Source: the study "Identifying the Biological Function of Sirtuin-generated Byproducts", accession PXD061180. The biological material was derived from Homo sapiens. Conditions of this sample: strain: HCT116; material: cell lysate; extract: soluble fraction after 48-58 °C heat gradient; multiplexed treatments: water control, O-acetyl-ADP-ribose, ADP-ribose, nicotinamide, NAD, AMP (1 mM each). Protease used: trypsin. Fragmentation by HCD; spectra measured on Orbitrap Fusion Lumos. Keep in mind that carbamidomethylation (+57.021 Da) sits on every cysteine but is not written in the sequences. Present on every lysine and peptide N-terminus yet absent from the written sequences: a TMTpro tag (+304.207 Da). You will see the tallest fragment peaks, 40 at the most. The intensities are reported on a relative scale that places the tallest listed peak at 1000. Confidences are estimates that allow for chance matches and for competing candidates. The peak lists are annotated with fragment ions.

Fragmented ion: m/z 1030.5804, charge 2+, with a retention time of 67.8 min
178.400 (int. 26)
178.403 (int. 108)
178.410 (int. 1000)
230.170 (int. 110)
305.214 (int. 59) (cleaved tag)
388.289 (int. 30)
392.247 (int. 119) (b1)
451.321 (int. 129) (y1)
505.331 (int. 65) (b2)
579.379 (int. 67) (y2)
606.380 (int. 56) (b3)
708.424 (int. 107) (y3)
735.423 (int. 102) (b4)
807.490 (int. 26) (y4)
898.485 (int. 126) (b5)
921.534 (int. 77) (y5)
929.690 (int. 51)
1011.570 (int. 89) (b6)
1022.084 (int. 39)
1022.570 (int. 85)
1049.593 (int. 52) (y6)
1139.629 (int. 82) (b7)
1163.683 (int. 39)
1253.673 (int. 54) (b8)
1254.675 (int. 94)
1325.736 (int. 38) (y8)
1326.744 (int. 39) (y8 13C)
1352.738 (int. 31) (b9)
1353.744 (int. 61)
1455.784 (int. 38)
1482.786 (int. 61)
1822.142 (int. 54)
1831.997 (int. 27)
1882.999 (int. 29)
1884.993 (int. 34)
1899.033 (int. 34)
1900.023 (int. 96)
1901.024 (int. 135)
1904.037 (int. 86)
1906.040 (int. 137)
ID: SLTEYLQNVEQK
Match confidence: 99%
Monoisotopic mass: 2059.1447 Da
Mass error: +0.8 ppm